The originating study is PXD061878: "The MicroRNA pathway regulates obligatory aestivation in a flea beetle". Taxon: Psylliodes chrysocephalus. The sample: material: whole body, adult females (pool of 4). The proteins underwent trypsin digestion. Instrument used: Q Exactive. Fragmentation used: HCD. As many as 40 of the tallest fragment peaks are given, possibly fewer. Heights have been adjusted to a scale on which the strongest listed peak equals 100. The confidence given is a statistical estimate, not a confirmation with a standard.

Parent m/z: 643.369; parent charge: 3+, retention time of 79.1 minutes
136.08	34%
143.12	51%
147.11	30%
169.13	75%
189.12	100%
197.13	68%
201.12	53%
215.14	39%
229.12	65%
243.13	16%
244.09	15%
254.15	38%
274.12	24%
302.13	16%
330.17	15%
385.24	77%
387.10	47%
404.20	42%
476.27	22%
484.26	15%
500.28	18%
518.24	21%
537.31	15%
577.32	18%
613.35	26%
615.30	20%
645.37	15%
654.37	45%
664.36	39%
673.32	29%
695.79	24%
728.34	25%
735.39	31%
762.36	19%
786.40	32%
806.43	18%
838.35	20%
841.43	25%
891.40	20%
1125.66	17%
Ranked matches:
1) VETGILKPGMVVTFAPVGL, probability 0.90
PTMs: none
Calculated monoisotopic mass: 1927.0853 Da
Backbone bonds with an ion: 6 of 18
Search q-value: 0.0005
Species: Psylliodes chrysocephalus
Residues the ladder does not order: V1-E2, G4-I5, K7-A15, P16-V17, G18-L19
Ion assignments: 189.12 -> y2, 201.12 -> a2, 229.12 -> b2, 254.15 -> int. PVG, 330.17 -> b3, 385.24 -> y4, 484.26 -> int. PGMVV, 500.28 -> b5, 613.35 -> b6, 654.37 -> b13-H2O^2